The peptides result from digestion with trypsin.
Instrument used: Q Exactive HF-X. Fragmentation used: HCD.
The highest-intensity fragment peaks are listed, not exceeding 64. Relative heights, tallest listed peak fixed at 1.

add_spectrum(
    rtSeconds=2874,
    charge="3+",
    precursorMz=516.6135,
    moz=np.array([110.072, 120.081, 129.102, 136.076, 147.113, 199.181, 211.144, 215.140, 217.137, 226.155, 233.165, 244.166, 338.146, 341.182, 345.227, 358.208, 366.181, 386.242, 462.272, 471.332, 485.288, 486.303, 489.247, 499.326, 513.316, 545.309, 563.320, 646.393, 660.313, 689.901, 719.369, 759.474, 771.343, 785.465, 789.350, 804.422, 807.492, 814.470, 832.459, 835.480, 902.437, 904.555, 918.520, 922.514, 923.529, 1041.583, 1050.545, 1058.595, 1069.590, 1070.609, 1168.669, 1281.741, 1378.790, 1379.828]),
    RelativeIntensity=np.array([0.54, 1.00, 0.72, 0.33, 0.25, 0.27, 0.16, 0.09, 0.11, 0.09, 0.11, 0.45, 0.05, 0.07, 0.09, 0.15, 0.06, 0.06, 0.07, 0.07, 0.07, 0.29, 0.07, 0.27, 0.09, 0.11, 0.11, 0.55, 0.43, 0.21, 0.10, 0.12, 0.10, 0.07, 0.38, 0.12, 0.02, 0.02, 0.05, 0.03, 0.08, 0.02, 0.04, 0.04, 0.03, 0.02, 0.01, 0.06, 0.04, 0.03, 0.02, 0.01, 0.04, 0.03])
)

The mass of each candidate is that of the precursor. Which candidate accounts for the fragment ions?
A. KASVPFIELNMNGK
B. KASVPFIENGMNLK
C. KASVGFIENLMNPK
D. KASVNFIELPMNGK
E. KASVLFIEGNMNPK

E
Matched b and y ions stand at 2 for A, 2 for B, 6 for C, 2 for D and 11 for E.

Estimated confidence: 99%
What each peak is: imm. F 120.081, y_1-H2O 129.102, y_1 147.113, y_2-H2O 226.155, y_2 244.166, y_3-NH3 341.182, y_3 358.208, b_4 386.242, a_5 471.332, y_4 489.247, b_5 499.326, b_6 646.393, y_6 660.313, b_7 759.474, y_7-H2O 771.343, y_7 789.350, y_8 902.437, b_10-H2O 1041.583
Likely co-fragmented peptide: KYVATLGVEVHPLVFHTNRGPIK, 5+, precursor 515.90. Ions: b_4 462.272, b_5 563.320, y_7 785.465, y_9 1069.590, y_11 1281.741, y_12 1378.790